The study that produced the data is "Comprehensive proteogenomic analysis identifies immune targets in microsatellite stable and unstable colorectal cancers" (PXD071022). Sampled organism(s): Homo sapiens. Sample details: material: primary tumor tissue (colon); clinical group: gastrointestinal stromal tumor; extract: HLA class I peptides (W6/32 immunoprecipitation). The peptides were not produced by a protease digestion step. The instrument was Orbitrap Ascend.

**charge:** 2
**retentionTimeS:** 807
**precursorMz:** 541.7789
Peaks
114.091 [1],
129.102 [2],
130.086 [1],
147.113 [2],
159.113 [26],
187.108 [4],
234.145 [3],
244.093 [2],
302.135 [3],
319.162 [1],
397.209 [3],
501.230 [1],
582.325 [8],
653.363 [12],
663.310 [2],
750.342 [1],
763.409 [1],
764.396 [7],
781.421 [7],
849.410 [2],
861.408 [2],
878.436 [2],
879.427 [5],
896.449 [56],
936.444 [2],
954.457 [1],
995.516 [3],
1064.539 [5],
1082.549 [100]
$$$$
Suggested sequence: SVDQAGKYSK
Estimated probability: 0.99
PTMs: none | Theoretical neutral mass: 1081.5404 Da | Share of listed intensity explained: 95% | Cleavages seen: 8 of 9 | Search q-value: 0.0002 | Protein match: U3 small nucleolar ribonucleoprotein protein MPP10 (MPHOSPH10, O00566) | Position in protein: 603-612 | Species: Homo sapiens | Measured neutral mass: 1081.543 Da
Interpreted peaks:
147.113	y1+
234.145	y2+
397.209	y3+
582.325	y5+
653.363	y6+
781.421	y7+
896.449	y8+
995.516	y9+
187.108	b2+
302.135	b3+
501.230	b5+
849.410	b8+
936.444	b9+
129.102	y1-H2O+
130.086	y1-NH3+
763.409	y7-H2O+
764.396	y7-NH3+
878.436	y8-H2O+
879.427	y8-NH3+
159.113	a2+
1082.549	parent+
244.093	internal DQ